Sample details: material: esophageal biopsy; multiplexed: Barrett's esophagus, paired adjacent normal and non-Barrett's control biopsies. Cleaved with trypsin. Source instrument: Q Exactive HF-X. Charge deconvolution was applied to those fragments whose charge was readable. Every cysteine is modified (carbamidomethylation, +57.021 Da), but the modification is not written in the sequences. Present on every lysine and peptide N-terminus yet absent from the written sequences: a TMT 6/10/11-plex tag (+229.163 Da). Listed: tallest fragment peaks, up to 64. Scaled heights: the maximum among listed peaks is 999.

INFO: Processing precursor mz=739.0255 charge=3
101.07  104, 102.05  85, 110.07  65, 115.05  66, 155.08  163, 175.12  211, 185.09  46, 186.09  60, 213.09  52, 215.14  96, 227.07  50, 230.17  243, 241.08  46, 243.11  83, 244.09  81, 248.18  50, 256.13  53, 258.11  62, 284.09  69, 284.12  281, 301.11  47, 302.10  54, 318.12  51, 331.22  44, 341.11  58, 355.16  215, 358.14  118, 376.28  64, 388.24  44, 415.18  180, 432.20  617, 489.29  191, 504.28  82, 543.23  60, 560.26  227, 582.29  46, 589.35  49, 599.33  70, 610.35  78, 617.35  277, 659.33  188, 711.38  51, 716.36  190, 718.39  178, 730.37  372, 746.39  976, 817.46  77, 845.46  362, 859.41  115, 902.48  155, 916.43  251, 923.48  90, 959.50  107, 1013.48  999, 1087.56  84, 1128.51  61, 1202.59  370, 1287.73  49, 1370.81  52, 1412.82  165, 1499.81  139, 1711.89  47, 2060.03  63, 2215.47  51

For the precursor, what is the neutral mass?
With 1.00728 as the proton mass, (m/z − 1.00728) × 3 = 2214.055 Da.

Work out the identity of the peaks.
175.12,y1 +R
432.20,y3 +PC
560.26,y4 +Q
659.33,y5 +V
730.37,y6 +A
859.41,y7 +E
916.43,y8 +G
1013.48,y9 +P
1128.51,y10 +D
331.22,b1 +T
388.24,b2 +G
489.29,b3 +T
617.35,b4 +Q
746.39,b5 +E
845.46,b6 +V
902.48,b7 +G
959.50,b8 +G
1087.56,b9 +Q
1202.59,b10 +D
318.12,y2-NH3
415.18,y3-NH3
543.23,y4-NH3
599.33,b4-H2O
589.35,a4
718.39,a5
817.46,a6
115.05,internal-GG
155.08,internal-PG
185.09,internal-DP-CO
186.09,internal-GQ
213.09,internal-DP
243.11,internal-GGQ
244.09,internal-QD
258.11,internal-QE
284.12,internal-PGE
301.11,internal-GQD
355.16,internal-PGEA
358.14,internal-GGQD
582.29,internal-PGEAVQ
101.07,imm(Q)
102.05,imm(E)
230.17,intact tag

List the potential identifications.
TGTQEVGGQDPGEAVQPCR, 99%

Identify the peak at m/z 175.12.
The peak at m/z 175.12 is y1: the last residue (R), charge 1+.

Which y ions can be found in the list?
y1, y3, y4, y5, y6, y7, y8, y9 and y10.